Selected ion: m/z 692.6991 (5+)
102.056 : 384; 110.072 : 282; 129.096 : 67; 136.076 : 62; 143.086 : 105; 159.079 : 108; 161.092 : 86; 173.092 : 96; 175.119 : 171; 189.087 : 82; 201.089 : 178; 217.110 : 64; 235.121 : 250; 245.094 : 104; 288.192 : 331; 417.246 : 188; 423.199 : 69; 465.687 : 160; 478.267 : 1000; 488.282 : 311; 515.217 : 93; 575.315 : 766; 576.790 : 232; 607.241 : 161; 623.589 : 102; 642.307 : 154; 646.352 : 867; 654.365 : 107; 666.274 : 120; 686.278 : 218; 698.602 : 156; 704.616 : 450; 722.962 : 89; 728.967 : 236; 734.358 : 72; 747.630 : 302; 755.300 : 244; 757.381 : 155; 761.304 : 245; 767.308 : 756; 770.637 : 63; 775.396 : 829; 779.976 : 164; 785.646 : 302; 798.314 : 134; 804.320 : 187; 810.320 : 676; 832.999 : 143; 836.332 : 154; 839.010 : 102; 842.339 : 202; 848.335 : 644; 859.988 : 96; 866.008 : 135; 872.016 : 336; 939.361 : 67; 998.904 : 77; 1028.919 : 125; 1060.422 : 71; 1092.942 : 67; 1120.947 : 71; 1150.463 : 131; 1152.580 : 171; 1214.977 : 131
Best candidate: STPHVTEPMHAENEHDDEQDENAAEASAELR
How sure: 90%
PTMs: none
Formula: C139H211N43O59S
Source protein: Moesin (MSN, A0A1D5NYK7)
Protein positions: 468-498
Precursor neutral mass: 3458.459 Da
Labelled peaks:
102.056 : 384 (immonium E); 110.072 : 282 (immonium H); 129.096 : 67 (?); 136.076 : 62 (?); 143.086 : 105 (?); 159.079 : 108 (?); 161.092 : 86 (a2); 173.092 : 96 (int(AE-CO)); 175.119 : 171 (y1); 189.087 : 82 (b2); 201.089 : 178 (int(AE)); 217.110 : 64 (?); 235.121 : 250 (int(PH)); 245.094 : 104 (?); 288.192 : 331 (?); 417.246 : 188 (y3); 423.199 : 69 (b4); 465.687 : 160 (?); 478.267 : 1000 (?); 488.282 : 311 (y4); 515.217 : 93 (?); 575.315 : 766 (y5); 576.790 : 232 (?); 607.241 : 161 (?); 623.589 : 102 (?); 642.307 : 154 (?); 646.352 : 867 (y6); 654.365 : 107 (?); 666.274 : 120 (?); 686.278 : 218 (b18+++); 698.602 : 156 (?); 704.616 : 450 (?); 722.962 : 89 (?); 728.967 : 236 (b19+++); 734.358 : 72 (?); 747.630 : 302 (?); 755.300 : 244 (?); 757.381 : 155 (y7-H2O); 761.304 : 245 (?); 767.308 : 756 (b20+++); 770.637 : 63 (?); 775.396 : 829 (y7); 779.976 : 164 (?); 785.646 : 302 (?); 798.314 : 134 (?); 804.320 : 187 (?); 810.320 : 676 (b21+++); 832.999 : 143 (?); 836.332 : 154 (?); 839.010 : 102 (?); 842.339 : 202 (?); 848.335 : 644 (b22+++); 859.988 : 96 (?); 866.008 : 135 (?); 872.016 : 336 (b23+++); 939.361 : 67 (?); 998.904 : 77 (?); 1028.919 : 125 (b18++); 1060.422 : 71 (?); 1092.942 : 67 (b19++); 1120.947 : 71 (?); 1150.463 : 131 (b20++); 1152.580 : 171 (?); 1214.977 : 131 (b21++)

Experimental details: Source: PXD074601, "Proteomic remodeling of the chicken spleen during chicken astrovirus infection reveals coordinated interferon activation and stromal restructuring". The sample under study is from Gallus gallus. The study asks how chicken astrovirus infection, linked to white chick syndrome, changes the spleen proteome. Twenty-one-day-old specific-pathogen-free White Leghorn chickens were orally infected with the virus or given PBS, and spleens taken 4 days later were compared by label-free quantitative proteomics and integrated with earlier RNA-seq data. Experimental condition: strain: specific-pathogen-free White Leghorn; material: spleen; time: 4 days post-infection. Protease for the digest: trypsin. Acquired on Q Exactive.